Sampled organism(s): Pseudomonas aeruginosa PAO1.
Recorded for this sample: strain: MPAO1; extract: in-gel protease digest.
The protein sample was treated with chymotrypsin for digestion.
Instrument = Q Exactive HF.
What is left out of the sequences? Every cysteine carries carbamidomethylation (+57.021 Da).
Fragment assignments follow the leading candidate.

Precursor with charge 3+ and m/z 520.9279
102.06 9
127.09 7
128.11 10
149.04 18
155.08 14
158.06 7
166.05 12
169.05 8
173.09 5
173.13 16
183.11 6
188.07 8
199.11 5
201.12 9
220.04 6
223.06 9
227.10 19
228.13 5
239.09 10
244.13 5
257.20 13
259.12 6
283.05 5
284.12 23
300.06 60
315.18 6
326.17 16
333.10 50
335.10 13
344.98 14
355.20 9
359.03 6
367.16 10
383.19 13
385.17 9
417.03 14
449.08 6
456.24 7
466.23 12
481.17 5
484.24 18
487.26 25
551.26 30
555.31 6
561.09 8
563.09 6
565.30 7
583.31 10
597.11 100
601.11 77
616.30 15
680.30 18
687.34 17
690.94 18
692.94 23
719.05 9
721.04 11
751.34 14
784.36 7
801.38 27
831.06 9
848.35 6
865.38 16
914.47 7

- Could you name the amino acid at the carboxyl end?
  It is methionine (M).

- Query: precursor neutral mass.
  A neutral mass of 1559.762 Da follows from (m/z − 1.00728) × 3.

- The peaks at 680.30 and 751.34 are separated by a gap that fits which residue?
  The residue mass of alanine (A) is 71.04, which matches the gap of 71.04.

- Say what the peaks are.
  y1 +M[Oxidation] 166.05
y5 551.26
y6 +E 680.30
y7 +A 751.34
y8 +N 865.38
b2 +VT 201.12
b4 +GP 355.20
b5 +E 484.24
b6 +V 583.31
y2-CH4SO 173.09
y3-CH4SO 244.13
y5-CH4SO 487.26
y6-CH4SO 616.30
y7-CH4SO 687.34
y8-CH4SO 801.38
y8-NH3 848.35
y9-CH4SO 914.47
b2-H2O 183.11
b5-H2O 466.23
b6-H2O 565.30
a2 173.13
a5 456.24
a6 555.31
E immonium 102.06

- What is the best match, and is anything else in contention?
  VTGPEVINAESRAAM[Oxidation] (high, 99%)

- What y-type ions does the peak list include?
  y1, y5, y6, y7 and y8.

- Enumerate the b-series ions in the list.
  b2, b4, b5 and b6.

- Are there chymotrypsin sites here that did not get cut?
  Missed sites: 0.